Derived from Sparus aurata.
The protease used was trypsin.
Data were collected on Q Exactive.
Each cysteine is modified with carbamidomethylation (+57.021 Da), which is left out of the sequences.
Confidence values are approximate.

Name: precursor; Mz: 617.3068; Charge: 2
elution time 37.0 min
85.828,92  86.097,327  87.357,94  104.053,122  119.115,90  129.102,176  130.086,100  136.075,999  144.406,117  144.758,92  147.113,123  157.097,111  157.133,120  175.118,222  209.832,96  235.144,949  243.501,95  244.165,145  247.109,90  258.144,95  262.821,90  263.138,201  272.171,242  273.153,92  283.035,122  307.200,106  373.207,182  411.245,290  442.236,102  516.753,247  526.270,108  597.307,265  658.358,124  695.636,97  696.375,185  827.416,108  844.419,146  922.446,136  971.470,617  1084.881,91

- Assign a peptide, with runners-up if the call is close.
  - YVGSMVADVHR: 0.99

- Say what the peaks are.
  104.05 M immonium | 129.10 VG-CO internal | 136.08 Y immonium | 157.10 VG internal | 175.12 y1 | 235.14 a2 | 263.14 b2 | 411.25 y3 | 526.27 y4 | 597.31 y5 | 696.38 y6 | 827.42 y7 | 971.47 y9

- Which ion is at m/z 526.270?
  The ion y4 gives the peak at m/z 526.270; it corresponds to the last 4 residues (DVHR), charge 1+.